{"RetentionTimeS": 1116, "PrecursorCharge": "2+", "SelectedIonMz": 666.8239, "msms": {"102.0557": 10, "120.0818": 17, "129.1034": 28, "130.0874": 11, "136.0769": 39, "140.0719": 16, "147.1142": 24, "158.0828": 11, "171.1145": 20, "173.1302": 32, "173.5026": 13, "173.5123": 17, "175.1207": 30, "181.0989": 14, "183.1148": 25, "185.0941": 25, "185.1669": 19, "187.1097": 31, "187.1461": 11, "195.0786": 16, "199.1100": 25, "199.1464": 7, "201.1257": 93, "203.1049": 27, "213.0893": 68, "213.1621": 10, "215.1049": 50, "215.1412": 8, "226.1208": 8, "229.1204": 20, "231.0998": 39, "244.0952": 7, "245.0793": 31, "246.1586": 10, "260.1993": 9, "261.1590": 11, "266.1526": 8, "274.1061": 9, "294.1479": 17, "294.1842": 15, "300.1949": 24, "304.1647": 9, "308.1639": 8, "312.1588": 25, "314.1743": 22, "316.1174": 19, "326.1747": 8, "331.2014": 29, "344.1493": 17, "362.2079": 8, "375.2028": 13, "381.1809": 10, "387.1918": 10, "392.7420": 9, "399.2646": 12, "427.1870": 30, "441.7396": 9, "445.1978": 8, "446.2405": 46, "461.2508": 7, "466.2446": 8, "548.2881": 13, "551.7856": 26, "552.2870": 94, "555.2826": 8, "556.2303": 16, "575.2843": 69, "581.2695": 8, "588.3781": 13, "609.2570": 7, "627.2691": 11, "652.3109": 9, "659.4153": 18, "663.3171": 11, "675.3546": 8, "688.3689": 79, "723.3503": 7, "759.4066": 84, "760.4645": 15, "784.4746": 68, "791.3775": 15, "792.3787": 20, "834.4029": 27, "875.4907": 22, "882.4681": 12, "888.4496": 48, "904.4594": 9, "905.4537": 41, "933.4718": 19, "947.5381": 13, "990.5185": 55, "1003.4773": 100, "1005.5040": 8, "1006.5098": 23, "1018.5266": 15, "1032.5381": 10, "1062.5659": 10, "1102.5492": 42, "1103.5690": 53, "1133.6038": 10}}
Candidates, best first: {"ETVDEALEAAER": "very high"}
Theoretical neutral mass: 1331.6205 Da
Mass error: +9.6 ppm
Bonds covered: 10 of 11
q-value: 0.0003
Protein match: Carbamoyl phosphate synthase arginine-specific large chain (CPA2, P03965)
Measured neutral mass: 1331.633 Da
Cleavage: one end was not made by the enzyme
Order not shown by the fragments: E1-T2
Explained peaks: y1 = 175.1207 | y2 = 304.1647 | y3 = 375.2028 | y4 = 446.2405 | y5 = 575.2843 | y6 = 688.3689 | y7 = 759.4066 | y8 = 888.4496 | y9 = 1003.4773 | y10 = 1102.5492 | b2 = 231.0998 | b4 = 445.1978 | b2-H2O = 213.0893 | b3-H2O = 312.1588 | b4-H2O = 427.1870 | b5-H2O = 556.2303 | b6-H2O = 627.2691 | a1 = 102.0557 | a2 = 203.1049 | EAL internal = 314.1743 | DEA internal = 316.1174 | VDE internal = 344.1493

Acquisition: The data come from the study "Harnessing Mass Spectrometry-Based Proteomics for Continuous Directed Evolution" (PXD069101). Species: Saccharomyces cerevisiae. Experimental condition: method: nano C18 LC, Orbitrap Fusion DDA, label-free. Digestion was done with trypsin. The fragmentation method was HCD.